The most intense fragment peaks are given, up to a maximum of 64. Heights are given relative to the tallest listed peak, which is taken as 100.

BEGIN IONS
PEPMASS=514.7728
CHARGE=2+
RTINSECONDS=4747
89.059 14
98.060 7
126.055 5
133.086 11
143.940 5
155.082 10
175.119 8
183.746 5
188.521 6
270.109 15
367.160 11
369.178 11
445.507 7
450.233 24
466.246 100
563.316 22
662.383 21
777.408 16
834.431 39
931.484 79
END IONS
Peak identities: 175.119: y1, 450.233: y4, 563.316: y5, 662.383: y6, 777.408: y7, 834.431: y8, 931.484: y9, 466.246: y9^2, 367.160: b4, 155.082: internal PG, 270.109: internal PGD, 369.178: internal PGDV
Proposed sequence: PPGDVLSTSR
Probability correct: 0.99
Monoisotopic mass: 1027.5298 Da | Mass error: +1.2 ppm | Explained intensity: 85% | Measured neutral mass: 1027.531 Da | Peptide ends: one end was not made by the enzyme

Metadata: Sampled organism(s): Arabidopsis thaliana. The sample: material: seedlings; time: 1 week old; genotype: gyf-1 complemented with pGYF1-GYF1-GFP; treatment: GFP-Trap pull-down; extract: GFP-Trap immunoprecipitate, on-bead digest. Protein cleavage by trypsin. Spectra from Orbitrap Eclipse, fragmentation method HCD.